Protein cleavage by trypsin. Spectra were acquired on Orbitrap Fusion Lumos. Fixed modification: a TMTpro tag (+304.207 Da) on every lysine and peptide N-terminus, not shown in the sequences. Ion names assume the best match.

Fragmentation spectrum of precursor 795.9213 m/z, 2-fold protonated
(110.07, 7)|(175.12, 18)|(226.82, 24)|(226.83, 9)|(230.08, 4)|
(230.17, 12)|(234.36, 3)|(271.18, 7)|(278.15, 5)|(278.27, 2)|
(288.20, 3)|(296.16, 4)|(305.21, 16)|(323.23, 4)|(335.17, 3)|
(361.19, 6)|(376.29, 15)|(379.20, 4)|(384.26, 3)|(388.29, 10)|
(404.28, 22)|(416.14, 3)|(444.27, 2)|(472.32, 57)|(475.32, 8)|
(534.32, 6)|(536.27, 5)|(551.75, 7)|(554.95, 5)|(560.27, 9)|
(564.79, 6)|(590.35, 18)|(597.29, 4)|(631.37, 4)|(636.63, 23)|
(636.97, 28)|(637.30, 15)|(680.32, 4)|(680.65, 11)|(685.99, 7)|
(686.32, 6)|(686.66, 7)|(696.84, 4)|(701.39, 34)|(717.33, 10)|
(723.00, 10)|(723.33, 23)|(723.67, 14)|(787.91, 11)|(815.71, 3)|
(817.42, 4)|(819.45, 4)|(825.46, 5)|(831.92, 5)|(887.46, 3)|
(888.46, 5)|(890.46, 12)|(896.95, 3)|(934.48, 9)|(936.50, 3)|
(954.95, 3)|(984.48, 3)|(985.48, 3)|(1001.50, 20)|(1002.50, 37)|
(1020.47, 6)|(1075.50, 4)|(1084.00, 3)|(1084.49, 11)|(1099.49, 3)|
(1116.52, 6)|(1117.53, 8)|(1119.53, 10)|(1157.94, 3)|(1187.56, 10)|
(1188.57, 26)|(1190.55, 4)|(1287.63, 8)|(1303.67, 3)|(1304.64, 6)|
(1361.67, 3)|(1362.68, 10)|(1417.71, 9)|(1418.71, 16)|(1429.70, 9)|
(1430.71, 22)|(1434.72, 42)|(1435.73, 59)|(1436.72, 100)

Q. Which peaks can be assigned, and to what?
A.
175.12,y1
288.20,y2
472.32,y4
701.39,y6
887.46,y8
1001.50,y9
1116.52,y10
1187.56,y11
404.28,b1
475.32,b2
590.35,b3
890.46,b6
1119.53,b8
1190.55,b9
271.18,y2-NH3
384.26,y3-NH3
984.48,y9-NH3
1099.49,y10-NH3
376.29,a1
416.14,internal DNAD
305.21,tag ion
985.48,y9-NH3 iso1

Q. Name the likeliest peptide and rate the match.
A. VADNADNDALLR
Confidence: firm

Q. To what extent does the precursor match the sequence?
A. The error is -3.4 ppm, given a calculated m/z of 795.9240.

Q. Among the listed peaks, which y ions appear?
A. y1, y2, y4, y6, y8, y9, y10 and y11.

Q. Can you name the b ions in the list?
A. b1, b2, b3, b6, b8 and b9.

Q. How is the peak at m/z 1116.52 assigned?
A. m/z 1116.52 is due to y10, that is, the last 10 residues (DNADNDALLR), charge 1+.